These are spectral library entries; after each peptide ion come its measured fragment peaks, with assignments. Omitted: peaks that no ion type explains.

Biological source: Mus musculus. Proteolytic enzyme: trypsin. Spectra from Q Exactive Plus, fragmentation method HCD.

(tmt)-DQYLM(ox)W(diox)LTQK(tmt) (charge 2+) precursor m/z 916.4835
230.169 (54) "whole tag"
345.196 (35) "b1"
376.274 (24) "y1"
445.259 (11) "a2"
473.254 (29) "b2"
487.306 (3) "y2-NH3"
504.333 (15) "y2"
605.380 (15) "y3"
608.322 (22) "a3"
636.317 (30) "b3"
718.464 (8) "y4"
721.406 (10) "a4"
749.400 (20) "b4"
832.436 (9) "b5-CH4SO"
884.484 (100) "prec-CH4SO²⁺"
919.506 (11) "y5-NH3"
936.531 (6) "y5"
1019.568 (12) "y6-CH4SO"
1050.504 (8) "b6-CH4SO"
1132.650 (7) "y7-CH4SO"
1163.586 (5) "b7-CH4SO"
1264.641 (3) "b8-CH4SO"
1295.722 (4) "y8-CH4SO"
Estimated probability: 0.90

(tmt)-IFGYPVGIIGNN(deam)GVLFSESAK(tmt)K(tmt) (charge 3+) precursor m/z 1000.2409
120.081 (10) "imm F"
136.075 (11) "imm Y"
169.133 (13) "internal-PV-CO"
197.128 (14) "internal-PV"
230.169 (100) "whole tag"
254.149 (19) "internal-PVG"
315.258 (27) "a1"
343.253 (39) "b1"
367.233 (10) "internal-PVGI"
376.274 (41) "y1"
446.303 (10) "y4²⁺"
490.321 (18) "b2"
547.343 (35) "b3"
627.874 (9) "y7²⁺"
682.410 (28) "a4"
684.416 (12) "y8²⁺"
710.405 (69) "b4"
733.531 (9) "y2"
762.461 (48) "y10²⁺"
819.975 (11) "y11²⁺"
891.599 (11) "y4"
905.508 (12) "y13²⁺"
906.524 (14) "b6"
963.546 (32) "b7"
994.562 (11) "prec-NH3³⁺"
1076.630 (20) "b8"
1107.675 (15) "y6"
1145.160 (8) "y18²⁺"
1254.742 (16) "y7"
1367.820 (11) "y8"
1523.912 (8) "y10"
Estimated probability: 0.98

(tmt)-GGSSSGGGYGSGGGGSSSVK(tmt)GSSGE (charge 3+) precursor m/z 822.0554
136.075 (100) "imm Y"
145.060 (14) "internal-GS"
148.060 (23) "y1"
205.081 (17) "y2"
230.169 (56) "whole tag"
292.113 (15) "y3"
431.244 (12) "b3"
518.275 (12) "b4"
605.307 (13) "b5"
631.394 (9) "internal-SSVK(tmt)"
662.327 (18) "b6"
719.348 (24) "b7"
748.377 (10) "a8"
776.370 (71) "b8"
793.422 (40) "y6"
892.490 (17) "y7"
911.438 (20) "a9"
939.431 (42) "b9"
979.523 (17) "y8"
996.454 (17) "b10"
1014.998 (15) "b20²⁺"
1055.488 (9) "a11"
1066.553 (17) "y9"
1083.479 (8) "b11"
1140.504 (9) "b12"
Estimated probability: 0.99